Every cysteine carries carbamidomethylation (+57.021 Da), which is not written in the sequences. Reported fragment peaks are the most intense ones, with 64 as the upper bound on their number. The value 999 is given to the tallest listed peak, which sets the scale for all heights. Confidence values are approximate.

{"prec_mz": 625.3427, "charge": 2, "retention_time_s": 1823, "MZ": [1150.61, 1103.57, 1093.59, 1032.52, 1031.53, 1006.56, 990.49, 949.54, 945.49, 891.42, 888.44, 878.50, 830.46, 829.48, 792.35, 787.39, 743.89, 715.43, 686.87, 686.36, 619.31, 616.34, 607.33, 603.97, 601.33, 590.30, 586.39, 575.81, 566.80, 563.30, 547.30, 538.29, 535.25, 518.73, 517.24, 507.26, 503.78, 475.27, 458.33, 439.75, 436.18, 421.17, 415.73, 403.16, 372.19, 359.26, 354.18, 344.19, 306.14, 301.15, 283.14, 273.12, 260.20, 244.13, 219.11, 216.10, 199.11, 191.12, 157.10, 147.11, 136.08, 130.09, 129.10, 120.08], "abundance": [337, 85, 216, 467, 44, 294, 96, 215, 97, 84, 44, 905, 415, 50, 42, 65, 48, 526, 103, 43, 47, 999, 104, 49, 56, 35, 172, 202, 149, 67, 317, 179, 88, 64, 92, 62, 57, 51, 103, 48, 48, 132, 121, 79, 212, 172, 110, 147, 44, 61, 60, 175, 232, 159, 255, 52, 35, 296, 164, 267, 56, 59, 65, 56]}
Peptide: VGSGAYEQVVIK
Estimated confidence: high
PTMs: none | Monoisotopic mass: 1248.6714 Da | Matched intensity: 74% | Bonds covered: 11 of 11 | Measured neutral mass: 1248.671 Da | Residues the ladder does not order: none
Peak identities: y1+ = 147.11; y2+ = 260.20; y3+ = 359.26; y4+ = 458.33; y5+ = 586.39; y6+ = 715.43; y7+ = 878.50; y7++ = 439.75; y8+ = 949.54; y8++ = 475.27; y9+ = 1006.56; y9++ = 503.78; y10+ = 1093.59; y10++ = 547.30; y11+ = 1150.61; y11++ = 575.81; b2+ = 157.10; b3+ = 244.13; b4+ = 301.15; b5+ = 372.19; b6+ = 535.25; b8+ = 792.35; b9+ = 891.42; b10+ = 990.49; b11+ = 1103.57; y1-NH3+ = 130.09; y10-H2O++ = 538.29; y11-H2O++ = 566.80; b4-H2O+ = 283.14; b5-H2O+ = 354.18; b6-H2O+ = 517.24; a2+ = 129.10; a5+ = 344.19; a6+ = 507.26; precursor-H2O++ = 616.34; internal SGA = 216.10; internal GSGA = 273.12; internal YEQ-H2O = 403.16; internal YEQ = 421.17; imm Y = 136.08

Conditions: Recorded for this sample: run type: standard. The data were collected using HCD fragmentation. These are synthetic peptides, not a digest.